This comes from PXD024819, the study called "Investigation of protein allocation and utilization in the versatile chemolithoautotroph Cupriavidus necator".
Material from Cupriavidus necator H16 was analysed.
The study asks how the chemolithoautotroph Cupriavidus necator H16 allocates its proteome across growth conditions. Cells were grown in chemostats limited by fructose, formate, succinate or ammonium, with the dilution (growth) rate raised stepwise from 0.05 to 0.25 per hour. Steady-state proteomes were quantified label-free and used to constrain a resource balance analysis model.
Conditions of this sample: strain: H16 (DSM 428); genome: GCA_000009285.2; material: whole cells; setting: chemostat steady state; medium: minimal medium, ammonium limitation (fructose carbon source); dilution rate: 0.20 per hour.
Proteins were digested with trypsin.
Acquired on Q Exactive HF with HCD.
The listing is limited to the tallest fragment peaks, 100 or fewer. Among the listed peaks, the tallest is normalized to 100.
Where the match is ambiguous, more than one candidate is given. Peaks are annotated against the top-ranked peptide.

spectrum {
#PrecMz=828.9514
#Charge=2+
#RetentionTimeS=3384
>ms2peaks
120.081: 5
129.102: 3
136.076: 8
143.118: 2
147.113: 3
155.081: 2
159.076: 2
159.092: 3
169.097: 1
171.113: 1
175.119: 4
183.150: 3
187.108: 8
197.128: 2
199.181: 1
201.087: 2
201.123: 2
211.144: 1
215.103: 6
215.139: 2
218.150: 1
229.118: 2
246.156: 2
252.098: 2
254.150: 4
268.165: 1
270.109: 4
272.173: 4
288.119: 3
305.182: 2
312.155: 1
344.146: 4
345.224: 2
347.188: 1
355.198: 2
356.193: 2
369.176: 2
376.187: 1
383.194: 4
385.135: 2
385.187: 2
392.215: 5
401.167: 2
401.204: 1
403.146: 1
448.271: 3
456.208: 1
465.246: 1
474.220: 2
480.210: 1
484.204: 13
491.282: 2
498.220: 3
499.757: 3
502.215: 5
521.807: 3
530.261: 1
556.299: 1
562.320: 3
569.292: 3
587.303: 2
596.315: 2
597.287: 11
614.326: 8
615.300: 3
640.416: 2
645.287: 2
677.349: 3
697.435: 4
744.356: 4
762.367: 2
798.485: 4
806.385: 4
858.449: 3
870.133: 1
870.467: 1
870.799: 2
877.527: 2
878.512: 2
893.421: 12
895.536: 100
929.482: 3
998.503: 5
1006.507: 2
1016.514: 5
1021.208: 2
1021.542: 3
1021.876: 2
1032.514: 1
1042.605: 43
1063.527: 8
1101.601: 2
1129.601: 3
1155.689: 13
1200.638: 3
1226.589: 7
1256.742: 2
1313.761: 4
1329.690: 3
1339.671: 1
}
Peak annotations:
m/z 120.081: immonium F
m/z 143.118: internal VA-28
m/z 155.081: internal GP
m/z 159.076: internal GT
m/z 171.113: internal VA
m/z 175.119: y1
m/z 187.108: a2
m/z 197.128: internal PV
m/z 201.123: internal VE-28
m/z 215.103: b2
m/z 215.139: internal TL
m/z 229.118: internal VE
m/z 246.156: y2
m/z 254.150: internal GPV
m/z 270.109: internal EGT-18
m/z 288.119: internal EGT
m/z 344.146: b3
m/z 345.224: y3
m/z 355.198: internal TGPV
m/z 401.167: b4
m/z 401.204: internal EGTL
m/z 448.271: y9^2+
m/z 474.220: a5
m/z 484.204: b5-18
m/z 502.215: b5
m/z 521.807: y10^2+
m/z 587.303: a6
m/z 597.287: b6-18
m/z 615.300: b6
m/z 640.416: y6
m/z 697.435: y7
m/z 744.356: b7-18
m/z 762.367: b7
m/z 798.485: y8
m/z 877.527: y9-18
m/z 878.512: y9-17
m/z 895.536: y9
m/z 1042.605: y10
m/z 1155.689: y11
m/z 1256.742: y12
m/z 1313.761: y13
Top candidate: DVEGTLFPTGPVVVAR
Probability correct: 99%
PTMs: none
Formula: C75H121N19O23
Theoretical neutral mass: 1655.8883 Da
Share of listed intensity explained: 64%
Bonds covered: 12 of 15
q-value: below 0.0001
Precursor neutral mass: 1655.888 Da